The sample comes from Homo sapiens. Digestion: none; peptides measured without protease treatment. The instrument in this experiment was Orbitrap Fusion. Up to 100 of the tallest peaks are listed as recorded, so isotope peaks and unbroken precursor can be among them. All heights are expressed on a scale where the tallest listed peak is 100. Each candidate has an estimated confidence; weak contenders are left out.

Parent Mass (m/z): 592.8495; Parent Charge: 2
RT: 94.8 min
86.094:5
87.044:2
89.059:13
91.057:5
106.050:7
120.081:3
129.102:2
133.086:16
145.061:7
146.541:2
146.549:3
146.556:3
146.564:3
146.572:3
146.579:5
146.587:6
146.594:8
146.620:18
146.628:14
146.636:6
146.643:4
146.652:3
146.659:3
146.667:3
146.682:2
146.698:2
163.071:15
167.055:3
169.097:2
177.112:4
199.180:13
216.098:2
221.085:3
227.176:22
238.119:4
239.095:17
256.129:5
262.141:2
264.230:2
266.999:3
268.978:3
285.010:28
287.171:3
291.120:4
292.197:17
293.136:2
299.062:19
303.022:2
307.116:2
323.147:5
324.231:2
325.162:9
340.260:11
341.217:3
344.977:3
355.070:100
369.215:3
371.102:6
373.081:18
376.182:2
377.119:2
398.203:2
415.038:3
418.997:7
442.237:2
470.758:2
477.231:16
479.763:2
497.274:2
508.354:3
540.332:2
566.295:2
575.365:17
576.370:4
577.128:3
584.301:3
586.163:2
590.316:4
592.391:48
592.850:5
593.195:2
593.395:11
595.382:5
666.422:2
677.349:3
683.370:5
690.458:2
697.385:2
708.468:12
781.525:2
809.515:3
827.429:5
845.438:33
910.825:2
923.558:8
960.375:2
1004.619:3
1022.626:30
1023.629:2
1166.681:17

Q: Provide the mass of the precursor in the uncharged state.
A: Neutral mass: 1183.684 Da; formula: (m/z − 1.00728) × 2.

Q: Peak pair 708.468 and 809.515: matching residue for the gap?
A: It works out to 101.047, which fits threonine (T) (residue mass 101.048).

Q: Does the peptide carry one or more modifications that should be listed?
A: None.

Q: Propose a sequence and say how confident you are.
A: LLLPASLTGGVGS
Probability: 99%
Alternatives: none in contention

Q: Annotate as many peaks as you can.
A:
y1	106.050
y2-H2O	145.061
y2	163.071
a2	199.180
internal-TGG	216.098
b2	227.176
internal-PAS-H2O	238.119
internal-PAS	256.129
y3	262.141
internal-LLP	324.231
b3	340.260
internal-LPAS	369.215
y5	376.182
y6	477.231
b5	508.354
y7	590.316
precursor++	592.850
b6	595.382
y8	677.349
b7-H2O	690.458
b7	708.468
a8	781.525
b8	809.515
y10-H2O	827.429
y10	845.438
b10	923.558
b11-H2O	1004.619
b11	1022.626
b11 isotope	1023.629

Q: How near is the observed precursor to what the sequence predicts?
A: Error in ppm: +2.7 (calculated m/z 592.8479).

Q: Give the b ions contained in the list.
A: b2, b3, b5, b6, b7, b8, b10 and b11.